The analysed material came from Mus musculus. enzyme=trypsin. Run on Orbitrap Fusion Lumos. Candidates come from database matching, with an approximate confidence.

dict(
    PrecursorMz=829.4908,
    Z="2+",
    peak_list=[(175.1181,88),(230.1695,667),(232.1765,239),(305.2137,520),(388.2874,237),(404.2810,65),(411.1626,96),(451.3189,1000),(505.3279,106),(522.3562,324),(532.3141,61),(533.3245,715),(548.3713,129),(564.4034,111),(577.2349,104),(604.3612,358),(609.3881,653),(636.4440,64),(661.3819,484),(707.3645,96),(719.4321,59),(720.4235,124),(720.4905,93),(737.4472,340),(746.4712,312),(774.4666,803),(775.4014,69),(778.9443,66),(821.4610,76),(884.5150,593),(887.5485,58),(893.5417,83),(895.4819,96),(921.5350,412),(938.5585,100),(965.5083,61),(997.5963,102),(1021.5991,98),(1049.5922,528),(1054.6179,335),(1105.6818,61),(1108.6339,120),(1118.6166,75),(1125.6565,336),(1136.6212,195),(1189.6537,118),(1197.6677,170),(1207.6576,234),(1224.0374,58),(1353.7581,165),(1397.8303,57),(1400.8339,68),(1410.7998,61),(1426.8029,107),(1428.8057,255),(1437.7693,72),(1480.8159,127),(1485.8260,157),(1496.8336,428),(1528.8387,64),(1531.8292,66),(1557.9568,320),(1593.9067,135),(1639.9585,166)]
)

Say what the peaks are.
y1 +K[+304.2071] 451.32
y2 +A 522.36
y3 +S 609.39
y4 +Q 737.45
y5 +F 884.52
y6 +I 997.60
y7 +G 1054.62
y8 +A 1125.66
b1 +[+304.2071]-K[+100.0160] 533.32
b2 +A 604.36
b3 +G 661.38
b4 +I 774.47
b5 +F 921.54
b6 +Q 1049.59
b7 +S 1136.62
b8 +A 1207.66
y4-H2O 719.43
y4-NH3 720.42
y8-NH3 1108.63
b7-H2O 1118.62
b8-H2O 1189.65
a1 505.33
a4 746.47
a5 893.54
a6 1021.60
whole tag 305.21

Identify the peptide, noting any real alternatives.
[+304.2071]-K[+100.0160]AGIFQSAK[+304.2071]
Reliability: 90%